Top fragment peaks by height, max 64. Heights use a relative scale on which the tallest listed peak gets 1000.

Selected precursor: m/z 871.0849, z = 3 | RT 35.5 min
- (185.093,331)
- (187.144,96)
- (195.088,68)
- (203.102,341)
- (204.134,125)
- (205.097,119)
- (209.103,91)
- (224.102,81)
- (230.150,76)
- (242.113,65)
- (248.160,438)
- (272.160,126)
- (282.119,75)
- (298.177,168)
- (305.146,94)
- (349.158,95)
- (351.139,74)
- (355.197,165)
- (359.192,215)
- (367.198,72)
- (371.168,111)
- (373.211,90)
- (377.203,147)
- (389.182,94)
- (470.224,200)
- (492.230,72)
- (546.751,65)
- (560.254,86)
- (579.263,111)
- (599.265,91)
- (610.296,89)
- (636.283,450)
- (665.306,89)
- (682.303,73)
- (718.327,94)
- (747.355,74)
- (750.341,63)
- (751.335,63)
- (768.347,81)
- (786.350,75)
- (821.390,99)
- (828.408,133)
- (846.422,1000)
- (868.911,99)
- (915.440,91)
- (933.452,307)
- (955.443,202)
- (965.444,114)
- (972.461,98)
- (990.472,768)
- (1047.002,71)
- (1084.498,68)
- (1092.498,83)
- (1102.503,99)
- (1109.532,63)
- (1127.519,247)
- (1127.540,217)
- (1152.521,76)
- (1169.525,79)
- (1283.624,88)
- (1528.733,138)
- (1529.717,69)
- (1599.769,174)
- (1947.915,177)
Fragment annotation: 846.422: y8, 990.472: y10, 636.283: y6, 248.160: y2, 203.102: b2, 185.093: b2-H2O, 933.452: y9, 1127.540: y11, 359.192: y3-H2O, 470.224: int PLGSD, 1947.915: y20, 1599.769: y17, 298.177: b3-H2O, 355.197: b4-H2O, 377.203: y3, 1528.733: y16, 828.408: y8-H2O, 272.160: int TIG, 205.097: int GF, 965.444: y20-H2O++, 579.263: y5, 868.911: y18++, 972.461: y10-H2O, 389.182: int FGSP, 915.440: y9-H2O, 209.103: int HA, 599.265: int PLGSDE, 373.211: b4, 1283.624: y13, 224.102: int GSP-H2O, 230.150: y2-H2O, 282.119: int HGS, 492.230: y4, 195.088: int HG, 242.113: int GSP, 1109.532: y11-H2O
Call: TTIGFGSPNHAGTSGVHGSPLGSDETK
Confidence in the match: 0.99
Elemental formula: C110H171N33O41
Theoretical neutral mass: 2610.2310 Da
Error: +0.7 ppm
Share of listed intensity explained: 73%
Bonds covered: 16 of 26
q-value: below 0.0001
Protein: Transketolase (tkt, A0A0B6ALW7)
Protein positions: 247-273
Neutral mass: 2610.233 Da
Residues the ladder does not order: I3-G4, F5-S7, P8-N9, G12-S14, G15-V16, P20-L21, T26-K27

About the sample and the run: Source species: Priestia megaterium NBRC 15308 = ATCC 14581. The sample: strain: NBRC 15308 (ATCC 14581). Cleavage enzyme: trypsin. The instrument used was Q Exactive.